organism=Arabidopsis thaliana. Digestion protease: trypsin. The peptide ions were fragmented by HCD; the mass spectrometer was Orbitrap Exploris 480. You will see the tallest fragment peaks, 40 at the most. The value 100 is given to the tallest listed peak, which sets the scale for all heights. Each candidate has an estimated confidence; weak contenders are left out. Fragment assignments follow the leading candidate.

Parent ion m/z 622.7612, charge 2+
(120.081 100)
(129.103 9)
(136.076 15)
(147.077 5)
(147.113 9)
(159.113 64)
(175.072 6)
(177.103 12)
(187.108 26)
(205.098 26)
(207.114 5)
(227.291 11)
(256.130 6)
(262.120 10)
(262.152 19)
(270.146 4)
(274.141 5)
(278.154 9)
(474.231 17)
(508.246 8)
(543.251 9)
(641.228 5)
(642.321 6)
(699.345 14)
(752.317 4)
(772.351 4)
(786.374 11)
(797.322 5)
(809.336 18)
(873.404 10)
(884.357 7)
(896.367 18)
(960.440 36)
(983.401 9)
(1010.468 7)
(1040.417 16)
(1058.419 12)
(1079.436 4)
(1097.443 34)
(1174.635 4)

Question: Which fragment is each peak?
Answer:
y1 +K 147.113
y2 +M 278.154
y4 +TE 508.246
y6 +ED 752.317
y7 +G 809.336
y8 +S 896.367
y9 +S 983.401
y10 +G 1040.417
y11 +G 1097.443
b2 +FG 205.098
b3 +G 262.120
y1-H2O 129.103
y11-H2O 1079.436
a2 177.103
internal-SS-CO 147.077
internal-SS 175.072
Imm-F 120.081

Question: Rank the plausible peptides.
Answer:
- FGGSSGEDTEMK (prob. 0.99)

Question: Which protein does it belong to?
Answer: Hsp70-Hsp90 organizing protein 3 (HOP3, Q9STH1), residues 188 to 199; number of other genes with the same peptide: 4.

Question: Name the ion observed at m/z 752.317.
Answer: That peak, m/z 752.317, is y6: the last 6 residues (EDTEMK), charge 1+.

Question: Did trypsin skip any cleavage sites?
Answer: No, none.

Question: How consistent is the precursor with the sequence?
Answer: The theoretical value, m/z 622.7586, yields a relative error of +4.1 ppm.